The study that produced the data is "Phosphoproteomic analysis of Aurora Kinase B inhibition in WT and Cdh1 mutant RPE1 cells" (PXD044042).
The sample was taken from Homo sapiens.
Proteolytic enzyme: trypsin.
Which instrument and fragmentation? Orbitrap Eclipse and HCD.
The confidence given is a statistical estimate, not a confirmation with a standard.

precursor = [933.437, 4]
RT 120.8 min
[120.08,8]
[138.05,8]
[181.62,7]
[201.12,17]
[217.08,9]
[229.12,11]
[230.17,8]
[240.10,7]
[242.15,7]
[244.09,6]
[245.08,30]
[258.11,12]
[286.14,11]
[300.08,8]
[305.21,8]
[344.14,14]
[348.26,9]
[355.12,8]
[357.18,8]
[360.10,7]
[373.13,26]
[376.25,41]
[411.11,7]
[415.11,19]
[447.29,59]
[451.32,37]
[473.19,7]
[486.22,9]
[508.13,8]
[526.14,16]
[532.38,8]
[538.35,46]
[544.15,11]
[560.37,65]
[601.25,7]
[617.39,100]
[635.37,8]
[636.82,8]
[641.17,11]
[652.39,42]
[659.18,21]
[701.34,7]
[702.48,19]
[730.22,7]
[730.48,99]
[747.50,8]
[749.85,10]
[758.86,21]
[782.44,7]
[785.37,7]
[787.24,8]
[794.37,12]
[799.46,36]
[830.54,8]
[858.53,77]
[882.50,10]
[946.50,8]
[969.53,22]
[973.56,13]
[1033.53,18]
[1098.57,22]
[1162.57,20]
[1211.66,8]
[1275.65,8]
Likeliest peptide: (+304.21)-AALGLQDS(+79.97)DDEDAAVDIDEQIESM(+15.99)FNSK(+304.21) (high, 99%)
PTMs: a TMTpro tag on the N-terminus, phosphorylation on S8, oxidation on M24 and a TMTpro tag on K28 | Intensity explained: 82% | Cleavages seen: 15 of 27 | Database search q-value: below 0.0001 | Observed mass: 3729.719 Da | Order not fixed by the main ion series: S8-Q20
What each peak is: 120.08: F immonium | 201.12: int DI-CO | 217.08: int ES | 229.12: int DI | 240.10: int EQ-H2O | 242.15: int LQ | 244.09: int QD | 245.08: int DE | 258.11: int EQ | 286.14: int AVD | 305.21: whole tag | 344.14: int DID | 348.26: a1 | 355.12: int DEQ-H2O | 357.18: int LQD | 360.10: int DDE | 373.13: int DEQ | 376.25: b1 | 447.29: b2 | 451.32: y1 | 473.19: int DIDE | 486.22: int IDEQ | 532.38: a3 | 538.35: y2 | 560.37: b3 | 617.39: b4 | 635.37: y3-NH3 | 652.39: y3 | 702.48: a5 | 730.48: b5 | 782.44: y4-NH3 | 799.46: y4 | 830.54: a6 | 858.53: b6 | 882.50: y5-CH4SO | 946.50: y5 | 969.53: y6-CH4SO | 973.56: b7 | 1033.53: y6 | 1098.57: y7-CH4SO | 1162.57: y7 | 1211.66: y8-CH4SO | 1275.65: y8